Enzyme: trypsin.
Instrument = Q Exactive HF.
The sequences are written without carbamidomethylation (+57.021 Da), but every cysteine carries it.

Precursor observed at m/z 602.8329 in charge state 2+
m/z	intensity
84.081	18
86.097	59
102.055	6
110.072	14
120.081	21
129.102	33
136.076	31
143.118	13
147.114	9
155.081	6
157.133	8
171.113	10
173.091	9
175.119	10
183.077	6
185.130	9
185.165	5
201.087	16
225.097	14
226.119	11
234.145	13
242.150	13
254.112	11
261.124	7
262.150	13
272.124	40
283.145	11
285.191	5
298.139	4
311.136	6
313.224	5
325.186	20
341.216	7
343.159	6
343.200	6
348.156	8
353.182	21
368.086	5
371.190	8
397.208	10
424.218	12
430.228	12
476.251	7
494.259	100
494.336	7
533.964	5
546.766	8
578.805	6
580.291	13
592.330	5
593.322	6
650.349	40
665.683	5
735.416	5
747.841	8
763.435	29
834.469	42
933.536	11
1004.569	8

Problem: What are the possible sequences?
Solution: EAAVALGVPYSK (0.99)

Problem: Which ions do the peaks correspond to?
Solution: 84.081 immonium K-NH3 | 86.097 immonium L/I | 102.055 a1 | 129.102 y1-H2O | 136.076 immonium Y | 143.118 internal AV-CO | 147.114 y1 | 157.133 internal AL-CO | 171.113 internal AV | 173.091 a2 | 183.077 b2-H2O | 185.130 internal AL | 201.087 b2 | 234.145 y2 | 242.150 internal AAV | 254.112 b3-H2O | 261.124 internal PY | 272.124 b3 | 341.216 internal VALG | 348.156 internal PYS | 353.182 b4-H2O | 371.190 b4 | 397.208 y3 | 424.218 b5-H2O | 476.251 y4-H2O | 494.259 y4 | 593.322 y5 | 650.349 y6 | 763.435 y7 | 834.469 y8 | 933.536 y9 | 1004.569 y10

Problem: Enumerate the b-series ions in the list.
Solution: b2, b3 and b4.

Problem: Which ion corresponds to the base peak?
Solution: Ion: y4. m/z: 494.259. Corresponds to the last 4 residues (PYSK), charge 1+.